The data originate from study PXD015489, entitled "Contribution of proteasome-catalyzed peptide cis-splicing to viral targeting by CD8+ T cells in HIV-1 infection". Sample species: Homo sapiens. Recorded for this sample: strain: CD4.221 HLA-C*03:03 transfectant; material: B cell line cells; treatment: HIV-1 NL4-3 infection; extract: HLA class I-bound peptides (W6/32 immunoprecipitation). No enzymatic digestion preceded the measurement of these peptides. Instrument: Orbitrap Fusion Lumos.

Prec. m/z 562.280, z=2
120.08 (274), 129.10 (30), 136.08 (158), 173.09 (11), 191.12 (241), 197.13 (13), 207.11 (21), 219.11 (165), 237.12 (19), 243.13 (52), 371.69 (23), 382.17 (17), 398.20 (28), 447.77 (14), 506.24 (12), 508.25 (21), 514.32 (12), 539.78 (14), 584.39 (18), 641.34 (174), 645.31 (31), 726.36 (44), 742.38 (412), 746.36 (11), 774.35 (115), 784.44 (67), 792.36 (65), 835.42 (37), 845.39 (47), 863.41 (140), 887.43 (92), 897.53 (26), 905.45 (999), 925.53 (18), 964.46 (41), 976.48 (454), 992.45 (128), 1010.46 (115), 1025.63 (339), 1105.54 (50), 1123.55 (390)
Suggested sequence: FAYTSRHEI, 0.99
Mods: none
Elemental formula: C51H74N14O15
Theoretical neutral mass: 1122.5458 Da
Bonds covered: 7 of 8
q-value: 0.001
Protein match: Dehydrodolichyl diphosphate synthase complex subunit DHDDS (DHDDS, Q86SQ9)
Protein's organism: Homo sapiens
Peaks accounted for: 120.08 is imm(F), 136.08 is imm(Y), 191.12 is a2, 219.11 is b2, 243.13 is y2-H2O, 371.69 is y6++, 382.17 is b3, 398.20 is y3, 508.25 is YTSR internal, 641.34 is y5, 726.36 is b6, 742.38 is y6, 835.42 is a7, 863.41 is b7, 887.43 is y7-H2O, 905.45 is y7, 964.46 is a8, 976.48 is y8, 992.45 is b8, 1123.55 is p